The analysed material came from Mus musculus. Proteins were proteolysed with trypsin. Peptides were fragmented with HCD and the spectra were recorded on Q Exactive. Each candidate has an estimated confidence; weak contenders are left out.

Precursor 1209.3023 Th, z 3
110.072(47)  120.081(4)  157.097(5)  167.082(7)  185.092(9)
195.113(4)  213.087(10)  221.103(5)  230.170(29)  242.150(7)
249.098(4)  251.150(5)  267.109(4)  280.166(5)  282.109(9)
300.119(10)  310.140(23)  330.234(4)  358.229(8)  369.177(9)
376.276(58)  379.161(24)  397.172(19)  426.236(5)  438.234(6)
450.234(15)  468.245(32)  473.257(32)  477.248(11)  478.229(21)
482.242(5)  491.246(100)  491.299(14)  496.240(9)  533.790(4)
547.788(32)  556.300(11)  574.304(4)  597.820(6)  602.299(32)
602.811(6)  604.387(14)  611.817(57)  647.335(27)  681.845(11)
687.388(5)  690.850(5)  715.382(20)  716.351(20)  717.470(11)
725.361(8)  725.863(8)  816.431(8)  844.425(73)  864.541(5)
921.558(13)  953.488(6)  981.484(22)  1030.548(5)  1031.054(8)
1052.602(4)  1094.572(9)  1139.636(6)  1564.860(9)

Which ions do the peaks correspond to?
376.276: y1
491.299: y2
604.387: y3
717.470: y4
864.541: y5
921.558: y6
1052.602: y7
1139.636: y8
1564.860: y12
1030.548: y17 2+
358.229: b1
473.257: b2
602.299: b3
715.382: b4
844.425: b5
981.484: b6
491.246: b6 2+
1094.572: b7
547.788: b7 2+
611.817: b8 2+
647.335: b9 2+
690.850: b10 2+
482.242: b6-H2O 2+
602.811: b8-H2O 2+
681.845: b10-H2O 2+
725.361: b11-H2O 2+
330.234: a1
574.304: a3
687.388: a4
816.431: a5
953.488: a6
157.097: int(PS-CO)
167.082: int(PS-H2O)
185.092: int(PS)
195.113: int(PP)
213.087: int(PD)
242.150: int(LQ)
249.098: int(EH-H2O)
251.150: int(HL)
267.109: int(EH)
282.109: int(PDS-H2O)
300.119: int(PDS)
310.140: int(PPD)
397.172: int(PPDS)
426.236: int(PSLQ)
496.240: int(PPDSV)
110.072: immonium H
120.081: immonium F
230.170: cleaved tag
725.863: b11-H2O 2+ isotope
1031.054: y17 2+ isotope

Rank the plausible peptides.
[TMT6plex]-QDEIEHLQASSVPPDSVPSLQSMGFLLDK[TMT6plex] [99%]

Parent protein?
Pre-B-cell leukemia transcription factor-interacting protein 1 (Pbxip1, Q3TVI8), residues 246 to 274.

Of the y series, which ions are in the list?
y1, y2, y3, y4, y5, y6, y7, y8, y12 and y17.